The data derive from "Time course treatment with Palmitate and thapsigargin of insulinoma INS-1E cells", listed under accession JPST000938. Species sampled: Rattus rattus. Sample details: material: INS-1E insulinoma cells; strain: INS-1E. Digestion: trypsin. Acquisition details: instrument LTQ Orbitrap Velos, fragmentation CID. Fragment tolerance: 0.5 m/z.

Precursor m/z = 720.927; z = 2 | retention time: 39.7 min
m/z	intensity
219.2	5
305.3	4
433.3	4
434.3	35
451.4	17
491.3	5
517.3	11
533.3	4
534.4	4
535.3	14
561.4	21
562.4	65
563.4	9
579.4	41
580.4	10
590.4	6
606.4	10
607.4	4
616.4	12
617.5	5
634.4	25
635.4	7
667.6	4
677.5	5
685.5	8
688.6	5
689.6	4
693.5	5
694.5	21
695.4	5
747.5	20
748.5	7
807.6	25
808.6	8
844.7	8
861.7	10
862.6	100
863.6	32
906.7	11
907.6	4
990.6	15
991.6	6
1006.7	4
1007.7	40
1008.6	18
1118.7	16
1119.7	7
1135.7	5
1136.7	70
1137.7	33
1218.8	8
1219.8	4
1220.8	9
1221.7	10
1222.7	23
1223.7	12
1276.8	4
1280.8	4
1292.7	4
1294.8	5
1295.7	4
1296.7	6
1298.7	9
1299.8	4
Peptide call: [iTRAQ8plex]-ETVLDQK[iTRAQ8plex]
Est. probability: 99%
Mods: an iTRAQ 8-plex tag on the N-terminus and an iTRAQ 8-plex tag on K7
Elemental formula: C49[13C]14H109N15[15N]2O20
Neutral mass: 1439.839 Da
Stretches of unproven order: none
Annotation: 451.4 = y_1 +K[iTRAQ8plex], 579.4 = y_2 +Q, 694.5 = y_3 +D, 807.6 = y_4 +L, 906.7 = y_5 +V, 1007.7 = y_6 +T, 434.3 = b_1 +[iTRAQ8plex]-E, 535.3 = b_2 +T, 634.4 = b_3 +V, 747.5 = b_4 +L, 862.6 = b_5 +D, 990.6 = b_6 +Q, 433.3 = y_1-H2O, 561.4 = y_2-H2O, 562.4 = y_2-NH3, 517.3 = b_2-H2O, 616.4 = b_3-H2O, 844.7 = b_5-H2O, 606.4 = a_3, 563.4 = y_2-NH3 isotope, 580.4 = y_2 isotope, 617.5 = b_3-H2O isotope, 635.4 = b_3 isotope, 695.4 = y_3 isotope, 748.5 = b_4 isotope, 808.6 = y_4 isotope, 863.6 = b_5 isotope, 907.6 = y_5 isotope, 991.6 = b_6 isotope, 1008.6 = y_6 isotope